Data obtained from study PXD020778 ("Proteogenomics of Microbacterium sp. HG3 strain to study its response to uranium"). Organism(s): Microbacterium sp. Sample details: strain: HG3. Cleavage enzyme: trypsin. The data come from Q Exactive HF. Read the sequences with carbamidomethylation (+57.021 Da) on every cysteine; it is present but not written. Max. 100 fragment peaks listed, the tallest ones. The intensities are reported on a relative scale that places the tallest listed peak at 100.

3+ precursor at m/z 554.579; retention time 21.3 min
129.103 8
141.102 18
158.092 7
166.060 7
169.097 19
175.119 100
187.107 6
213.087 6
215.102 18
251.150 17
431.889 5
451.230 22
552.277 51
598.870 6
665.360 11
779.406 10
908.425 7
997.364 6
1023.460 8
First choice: APM(ox)GEHDENITFER 0.99
Molecular formula: C69H104N20O26S
Monoisotopic mass: 1660.7151 Da
Explained intensity: 73%
Bonds covered: 6 of 13
Measured neutral mass: 1660.715 Da
Stretches of unproven order: A1-P2, M3-E8, F12-E13
Fragment matches:
- y1, 175.119
- y4, 552.277
- y3, 451.230
- b2, 169.097
- a2, 141.102
- y5, 665.360
- y6, 779.406
- y1-NH3, 158.092
- b9, 997.364